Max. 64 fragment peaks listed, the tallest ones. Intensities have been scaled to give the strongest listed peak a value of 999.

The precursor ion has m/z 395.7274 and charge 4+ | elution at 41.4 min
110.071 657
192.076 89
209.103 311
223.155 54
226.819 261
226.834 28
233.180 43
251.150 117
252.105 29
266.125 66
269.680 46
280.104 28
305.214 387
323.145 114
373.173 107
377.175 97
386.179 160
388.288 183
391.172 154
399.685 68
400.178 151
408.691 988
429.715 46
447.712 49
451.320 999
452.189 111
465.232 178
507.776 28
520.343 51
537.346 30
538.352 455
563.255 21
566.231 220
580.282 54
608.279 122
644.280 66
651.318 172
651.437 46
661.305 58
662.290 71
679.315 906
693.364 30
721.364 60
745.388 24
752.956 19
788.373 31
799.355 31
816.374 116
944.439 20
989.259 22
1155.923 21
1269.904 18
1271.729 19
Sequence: AHGGENIHIISK(tmtpro)
Estimated confidence: 99%
Competing matches: none
PTMs: a TMTpro tag on K12; Theoretical neutral mass: 1578.8803 Da; Precursor mass error: +0.1 ppm; Cleavages seen: 10 of 11; Neutral mass: 1578.880 Da; Residues whose order the peaks leave open: A1-H2
Explained peaks: y1 = 451.320; y2 = 538.352; y2^2 = 269.680; y3 = 651.437; b2 = 209.103; b3 = 266.125; b4 = 323.145; b5 = 452.189; b6 = 566.231; b7 = 679.315; b8 = 816.374; b8^2 = 408.691; b9^2 = 465.232; y2-18 = 520.343; b7-18 = 661.305; b7-17 = 662.290; b8-17 = 799.355; b8-18^2 = 399.685; b8-17^2 = 400.178; a7 = 651.318; int IH-28 = 223.155; int IH = 251.150; Imm-H = 110.071; tag ion = 305.214

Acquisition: The proteins were cleaved with trypsin. Instrument used: Orbitrap Fusion Lumos.